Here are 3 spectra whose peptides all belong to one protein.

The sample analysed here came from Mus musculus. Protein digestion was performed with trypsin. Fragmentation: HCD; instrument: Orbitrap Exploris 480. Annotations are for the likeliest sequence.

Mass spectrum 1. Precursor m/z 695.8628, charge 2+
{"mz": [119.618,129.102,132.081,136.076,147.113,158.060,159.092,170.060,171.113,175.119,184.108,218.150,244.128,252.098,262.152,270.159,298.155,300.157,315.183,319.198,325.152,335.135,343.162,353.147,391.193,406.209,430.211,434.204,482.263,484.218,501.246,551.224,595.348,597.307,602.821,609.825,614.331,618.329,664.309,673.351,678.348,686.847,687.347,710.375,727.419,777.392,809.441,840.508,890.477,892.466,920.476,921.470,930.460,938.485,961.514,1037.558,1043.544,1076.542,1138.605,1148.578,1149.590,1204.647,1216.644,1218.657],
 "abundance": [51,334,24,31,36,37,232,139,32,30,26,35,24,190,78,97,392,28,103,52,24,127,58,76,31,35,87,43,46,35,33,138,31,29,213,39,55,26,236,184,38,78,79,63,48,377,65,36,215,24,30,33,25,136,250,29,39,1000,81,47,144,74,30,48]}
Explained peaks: 175.12: y1 +R, 262.15: y2 +S, 391.19: y3 +E, 551.22: y4 +C[Carbamidomethyl], 664.31: y5 +L, 777.39: y6 +L, 890.48: y7 +L, 961.51: y8 +A, 1076.54: y9 +D, 1204.65: y10 +K, 602.82: y10(2+), 315.18: b2 +WK, 430.21: b3 +D, 501.25: b4 +A, 614.33: b5 +L, 727.42: b6 +L, 840.51: b7 +L, 298.16: b2-NH3, 484.22: b4-NH3, 597.31: b5-NH3, 687.35: precursor-NH3(2+), 244.13: int(KD), 300.16: int(DAL), 159.09: immonium W
Top candidate: WKDALLLC[Carbamidomethyl]ESR
Reliability: 0.99

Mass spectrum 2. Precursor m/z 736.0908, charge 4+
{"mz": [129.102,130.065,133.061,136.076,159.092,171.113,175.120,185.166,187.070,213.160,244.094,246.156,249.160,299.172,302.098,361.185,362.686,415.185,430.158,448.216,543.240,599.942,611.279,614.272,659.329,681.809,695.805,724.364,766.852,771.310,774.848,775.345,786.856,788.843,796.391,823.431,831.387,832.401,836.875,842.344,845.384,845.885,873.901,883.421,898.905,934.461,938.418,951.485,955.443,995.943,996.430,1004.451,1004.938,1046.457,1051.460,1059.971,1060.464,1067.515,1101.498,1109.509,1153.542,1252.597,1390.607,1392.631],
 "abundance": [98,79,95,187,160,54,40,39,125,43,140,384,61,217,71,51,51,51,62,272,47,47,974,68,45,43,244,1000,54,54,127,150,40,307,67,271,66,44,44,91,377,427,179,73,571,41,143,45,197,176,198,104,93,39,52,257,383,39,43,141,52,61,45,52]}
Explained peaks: 175.12: y1 +R, 246.16: y2 +A, 361.19: y3 +D, 448.22: y4 +S, 611.28: y5 +Y, 724.36: y6 +I, 362.69: y6(2+), 823.43: y7 +V, 951.49: y8 +Q, 1252.60: y11 +GED, 659.33: b5, 796.39: b6 +H, 883.42: b7 +S, 1067.52: b9 +PS, 614.27: b10(2+) +C[Carbamidomethyl], 1390.61: b11 +Y, 695.81: b11(2+), 788.84: b12(2+) +W, 845.38: b13(2+) +L, 873.90: b14(2+) +G, 938.42: b15(2+) +E, 995.94: b16(2+) +D, 1059.97: b17(2+) +Q, 1109.51: b18(2+) +V, 934.46: y8-NH3, 836.88: b13-NH3(2+), 1051.46: b17-NH3(2+), 171.11: int(LG), 185.17: int(VI-CO), 187.07: int(GE), 213.16: int(VI), 244.09: int(DQ), 302.10: int(GED), 415.19: int(LGED), 430.16: int(GEDQ), 136.08: immonium Y, 159.09: immonium W, 845.89: b13(2+) isotope, 1060.46: b17(2+) isotope
Top candidate: KGWTWHSPSC[Carbamidomethyl]YWLGEDQVIYSDAR
Reliability: 0.99

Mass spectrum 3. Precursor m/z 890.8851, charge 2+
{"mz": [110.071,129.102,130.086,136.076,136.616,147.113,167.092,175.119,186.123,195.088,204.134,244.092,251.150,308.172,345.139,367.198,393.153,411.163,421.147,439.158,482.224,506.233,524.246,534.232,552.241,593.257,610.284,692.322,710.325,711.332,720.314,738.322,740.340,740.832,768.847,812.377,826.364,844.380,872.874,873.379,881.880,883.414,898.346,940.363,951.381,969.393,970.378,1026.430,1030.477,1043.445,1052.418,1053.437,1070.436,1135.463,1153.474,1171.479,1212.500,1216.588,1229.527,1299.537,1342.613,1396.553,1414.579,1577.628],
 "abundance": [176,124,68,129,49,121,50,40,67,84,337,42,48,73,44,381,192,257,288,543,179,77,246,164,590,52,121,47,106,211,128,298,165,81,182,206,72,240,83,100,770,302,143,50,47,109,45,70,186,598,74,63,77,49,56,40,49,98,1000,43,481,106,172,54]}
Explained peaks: 147.11: y1 +K, 204.13: y2 +G, 367.20: y3 +Y, 482.22: y4 +D, 610.28: y5 +Q, 711.33: y6 +T, 812.38: y7 +T, 883.41: y8 +A, 1043.45: y9 +C[Carbamidomethyl], 1229.53: y10 +W, 1342.61: y11 +L, 740.34: y12(2+) +H, 768.85: y13(2+) +G, 826.36: y14(2+) +D, 439.16: b4, 552.24: b5 +L, 738.32: b6 +W, 898.35: b7 +C[Carbamidomethyl], 969.39: b8 +A, 1070.44: b9 +T, 1171.48: b10 +T, 1299.54: b11 +Q, 1414.58: b12 +D, 1577.63: b13 +Y, 129.10: y1-H2O, 130.09: y1-NH3, 186.12: y2-H2O, 593.26: y5-NH3, 1026.43: y9-NH3, 1212.50: y10-NH3, 421.15: b4-H2O, 534.23: b5-H2O, 720.31: b6-H2O, 951.38: b8-H2O, 1052.42: b9-H2O, 1153.47: b10-H2O, 1396.55: b12-H2O, 411.16: a4, 524.25: a5, 710.33: a6, 881.88: precursor-H2O(2+), 167.09: int(GH-CO), 195.09: int(GH), 244.09: int(QD), 251.15: int(HL), 308.17: int(GHL), 345.14: int(TQD), 110.07: immonium H, 136.08: immonium Y
Top candidate: EDGHLWC[Carbamidomethyl]ATTQDYGK
Reliability: 0.99

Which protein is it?
C-type mannose receptor 2 (Mrc2, Q64449).

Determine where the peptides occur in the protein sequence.
EDGHLWCATTQDYGK (206-220), KGWTWHSPSCYWLGEDQVIYSDAR (522-545), WKDALLLCESR (1145-1155).

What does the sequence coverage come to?
Coverage 3% (50/1479 residues).